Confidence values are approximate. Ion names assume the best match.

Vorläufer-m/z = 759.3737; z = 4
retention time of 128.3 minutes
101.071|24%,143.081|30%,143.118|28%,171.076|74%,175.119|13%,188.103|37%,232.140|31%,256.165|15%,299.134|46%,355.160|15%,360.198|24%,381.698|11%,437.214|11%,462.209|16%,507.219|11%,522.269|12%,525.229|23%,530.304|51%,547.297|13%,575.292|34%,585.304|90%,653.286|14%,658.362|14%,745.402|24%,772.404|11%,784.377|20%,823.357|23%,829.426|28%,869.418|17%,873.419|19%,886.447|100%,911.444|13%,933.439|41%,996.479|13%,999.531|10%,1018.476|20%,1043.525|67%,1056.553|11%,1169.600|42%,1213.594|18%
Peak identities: Q immonium 101.071, internal-P(ox)G-CO 143.081, a2+ 143.118, internal-P(ox)G 171.076, y1+ 175.119, y2+ 232.140, a3+ 256.165, internal-P(ox)GQ 299.134, internal-PP(ox)GS 355.160, y3+ 360.198, internal-P(ox)GPHG 462.209, b11++ 522.269, internal-P(ox)GPP(ox)GS 525.229, y5+ 530.304, a6+ 547.297, b6+ 575.292, y12++ 585.304, y6+ 658.362, b8+ 745.402, y7+ 772.404, b17++ 784.377, y8+ 829.426, b19++ 869.418, y9+ 886.447, y19++ 911.444, b20++ 933.439, y21++ 996.479, y10+ 999.531, b22++ 1018.476, b11+ 1043.525, y11+ 1056.553, y12+ 1169.600, b13+ 1213.594
Candidate peptides:
1. GLP(ox)GPHGLP(ox)GQP(ox)GPP(ox)GSP(ox)GQP(ox)GLGGNQGLQGR | 0.60

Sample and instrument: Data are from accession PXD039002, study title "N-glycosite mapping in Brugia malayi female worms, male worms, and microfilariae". Species sampled: Brugia malayi. Recorded for this sample: material: whole worms; time: adult male; treatment: PNGase F deglycosylation in 18O water; extract: total tryptic peptides (no enrichment). Proteins were digested with trypsin. The instrument used was Q Exactive.